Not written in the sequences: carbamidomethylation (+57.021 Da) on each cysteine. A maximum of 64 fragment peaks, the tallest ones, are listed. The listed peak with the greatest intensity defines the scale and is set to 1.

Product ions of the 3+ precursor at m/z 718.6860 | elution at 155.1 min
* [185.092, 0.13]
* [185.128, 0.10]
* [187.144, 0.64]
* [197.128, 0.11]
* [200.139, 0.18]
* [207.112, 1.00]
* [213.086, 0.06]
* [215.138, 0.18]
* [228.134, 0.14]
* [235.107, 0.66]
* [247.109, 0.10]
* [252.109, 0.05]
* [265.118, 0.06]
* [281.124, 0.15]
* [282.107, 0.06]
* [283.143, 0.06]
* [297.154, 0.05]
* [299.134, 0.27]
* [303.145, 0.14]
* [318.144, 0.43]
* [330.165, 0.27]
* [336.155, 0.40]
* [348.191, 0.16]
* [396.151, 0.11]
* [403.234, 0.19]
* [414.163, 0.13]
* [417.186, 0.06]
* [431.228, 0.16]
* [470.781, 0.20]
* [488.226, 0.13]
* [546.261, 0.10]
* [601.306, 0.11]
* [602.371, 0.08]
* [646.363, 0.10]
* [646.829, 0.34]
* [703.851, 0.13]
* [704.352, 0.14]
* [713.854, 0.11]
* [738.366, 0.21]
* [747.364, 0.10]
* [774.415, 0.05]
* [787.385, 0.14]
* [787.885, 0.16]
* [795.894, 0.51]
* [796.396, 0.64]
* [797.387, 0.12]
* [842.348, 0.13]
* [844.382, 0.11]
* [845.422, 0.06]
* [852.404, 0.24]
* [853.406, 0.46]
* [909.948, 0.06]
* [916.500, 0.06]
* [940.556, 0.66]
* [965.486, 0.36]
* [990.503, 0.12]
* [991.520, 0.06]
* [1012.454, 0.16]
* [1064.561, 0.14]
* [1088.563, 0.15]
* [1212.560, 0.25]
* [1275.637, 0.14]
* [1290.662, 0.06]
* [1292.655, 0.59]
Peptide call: AYTIDPSNPMVLNHLANHF (0.99)
Mods: none
Chemical formula: C97H144N26O28S
Theoretical neutral mass: 2153.0364 Da
Precursor error: -0.1 ppm
Share of listed intensity explained: 76%
From protein: RNA polymerase-associated protein CTR9 homolog (CTR9, Q6PD62)
Residues: 261-279
Taxon: Homo sapiens
Order not shown by the fragments: A1-Y2, P9-M10, H18-F19
Identified fragments: y2 (303.145), y3 (417.186), y4 (488.226), y5 (601.306), y6 (738.366), y7 (852.404), y8 (965.486), y9 (1064.561), y11 (1292.655), y11^2 (646.829), y12^2 (703.851), y13^2 (747.364), y14^2 (795.894), y15^2 (853.406), y16^2 (909.948), b2 (235.107), b3 (336.155), y14-NH3^2 (787.385), b3-H2O (318.144), b4-H2O (431.228), b8-H2O (844.382), a2 (207.112), int PS (185.092), int LA (185.128), int TI-CO (187.144), int TI-H2O (197.128), int LN-CO (200.139), int DP (213.086), int TI (215.138), int LN (228.134), int YT-H2O (247.109), int NH (252.109), int YT (265.118), int PSN-H2O (281.124), int PSN (299.134), int TID (330.165), int DPSN (414.163), y12^2 13C (704.352), y14-NH3^2 13C (787.885), y14^2 13C (796.396)

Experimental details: Sample: Homo sapiens. Sample conditions: strain: K562; treatment: none (nuclear proteome); extract: nuclear extract, FASP digest; method: label-free, SAX fractionation; fraction: SAX pH 5. Fragmentation by HCD.